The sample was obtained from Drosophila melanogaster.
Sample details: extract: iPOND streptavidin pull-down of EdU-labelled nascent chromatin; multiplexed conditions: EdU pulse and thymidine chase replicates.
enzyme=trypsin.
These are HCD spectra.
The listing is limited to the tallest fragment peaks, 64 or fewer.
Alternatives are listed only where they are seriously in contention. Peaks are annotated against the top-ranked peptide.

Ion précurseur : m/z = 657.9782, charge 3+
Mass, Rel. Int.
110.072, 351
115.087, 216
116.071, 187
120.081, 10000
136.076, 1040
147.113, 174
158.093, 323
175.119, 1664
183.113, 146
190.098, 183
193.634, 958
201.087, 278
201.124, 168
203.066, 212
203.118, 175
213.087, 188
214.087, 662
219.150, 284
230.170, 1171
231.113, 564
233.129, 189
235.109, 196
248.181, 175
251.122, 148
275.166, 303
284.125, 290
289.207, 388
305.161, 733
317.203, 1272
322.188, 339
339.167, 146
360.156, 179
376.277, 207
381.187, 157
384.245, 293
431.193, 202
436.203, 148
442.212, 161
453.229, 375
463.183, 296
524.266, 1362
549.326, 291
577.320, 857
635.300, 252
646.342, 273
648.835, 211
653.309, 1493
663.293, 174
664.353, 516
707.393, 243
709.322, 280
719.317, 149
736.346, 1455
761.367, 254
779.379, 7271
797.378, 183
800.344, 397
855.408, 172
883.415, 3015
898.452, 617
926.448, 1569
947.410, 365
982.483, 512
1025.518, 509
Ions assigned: 175.119 is y(1) +R, 322.188 is y(2) +F, 453.229 is y(3) +M, 524.266 is y(4) +A, 653.309 is y(5) +E, 800.344 is y(6) +M(ox), 947.410 is y(7) +F, 317.203 is b(1) +(tmt)-S, 577.320 is b(3) +PY, 664.353 is b(4) +S, 779.379 is b(5) +D, 926.448 is b(6) +F, 1025.518 is b(7) +V, 158.093 is y(1)-NH3, 305.161 is y(2)-NH3, 436.203 is y(3)-NH3, 635.300 is y(5)-H2O, 736.346 is y(6)-CH4SO, 883.415 is y(7)-CH4SO, 982.483 is y(8)-CH4SO, 646.342 is b(4)-H2O, 761.367 is b(5)-H2O, 289.207 is a(1), 549.326 is a(3), 898.452 is a(6), 201.087 is internal EA, 203.066 is internal SD, 463.183 is internal PYSD, 709.322 is internal PYSDFV, 120.081 is immonium F, 136.076 is immonium Y, 230.170 is intact tag
Assignment: (tmt)-SPYSDFVFM(ox)EAMFR - confident
Mods: a TMT 6/10/11-plex tag on the N-terminus and oxidation on M9
Formula: C88[13C]4H131N18[15N]O25S2
Matched intensity: 83%
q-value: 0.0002
From protein: NADH dehydrogenase [ubiquinone] 1 alpha subcomplex subunit 10, mitochondrial (ND-42, P91929)
Taxon: Drosophila melanogaster
Measured neutral mass: 1970.913 Da